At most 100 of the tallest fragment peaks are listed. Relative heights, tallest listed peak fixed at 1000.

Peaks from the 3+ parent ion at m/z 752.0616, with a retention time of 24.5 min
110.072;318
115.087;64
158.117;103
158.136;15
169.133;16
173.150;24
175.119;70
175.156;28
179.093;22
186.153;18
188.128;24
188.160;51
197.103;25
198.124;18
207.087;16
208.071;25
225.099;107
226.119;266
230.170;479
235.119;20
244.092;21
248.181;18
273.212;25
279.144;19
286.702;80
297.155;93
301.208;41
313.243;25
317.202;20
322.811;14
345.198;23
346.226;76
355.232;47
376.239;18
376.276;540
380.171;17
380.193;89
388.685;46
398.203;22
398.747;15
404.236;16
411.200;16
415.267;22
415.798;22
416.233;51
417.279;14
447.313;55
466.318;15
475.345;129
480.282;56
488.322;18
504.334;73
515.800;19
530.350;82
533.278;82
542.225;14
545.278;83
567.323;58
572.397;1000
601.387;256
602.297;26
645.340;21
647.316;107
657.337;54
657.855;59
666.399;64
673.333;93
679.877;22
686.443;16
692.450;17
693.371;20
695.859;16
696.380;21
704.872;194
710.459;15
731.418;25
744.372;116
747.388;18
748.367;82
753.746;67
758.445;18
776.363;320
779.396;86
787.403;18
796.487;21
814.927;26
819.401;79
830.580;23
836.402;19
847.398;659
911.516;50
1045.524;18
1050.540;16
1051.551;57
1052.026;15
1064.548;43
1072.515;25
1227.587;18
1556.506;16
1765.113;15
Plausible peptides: {"(tmt)-SSENEAPQATVDSHPVK(tmt)": "secure, 99%"}
Mods: a TMT 6/10/11-plex tag on the N-terminus and a TMT 6/10/11-plex tag on K17 | Formula: C90[13C]8H158N24[15N]2O34 | Precursor mass error: -0.6 ppm | Share of listed intensity explained: 61% | Cleavages seen: 13 of 16 | Organism: Mus musculus | Observed mass: 2253.163 Da
Marked peaks:
- 110.07: imm(H)
- 197.10: int(SH-CO)
- 198.12: int(PQ-CO)
- 207.09: int(SH-H2O)
- 225.10: int(SH)
- 226.12: int(PQ)
- 230.17: tag ion
- 235.12: int(HP)
- 244.09: int(EN)
- 286.70: y3++
- 297.16: int(APQ)
- 317.20: b1
- 355.23: y4++
- 376.24: a2
- 376.28: y1
- 398.20: int(PQAT)
- 398.75: y5++
- 404.24: b2
- 475.35: y2
- 533.28: b3
- 572.40: y3
- 647.32: b4
- 748.37: a5
- 776.36: b5
- 796.49: y5
- 819.40: a6
- 847.40: b6
- 911.52: y6
- 1072.52: b8

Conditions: Taxon: Mus musculus. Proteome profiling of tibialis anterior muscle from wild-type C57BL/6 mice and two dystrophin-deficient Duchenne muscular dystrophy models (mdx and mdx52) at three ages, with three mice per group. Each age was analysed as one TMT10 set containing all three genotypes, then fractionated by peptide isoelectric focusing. Digestion was done with trypsin. Acquired on Q Exactive with HCD.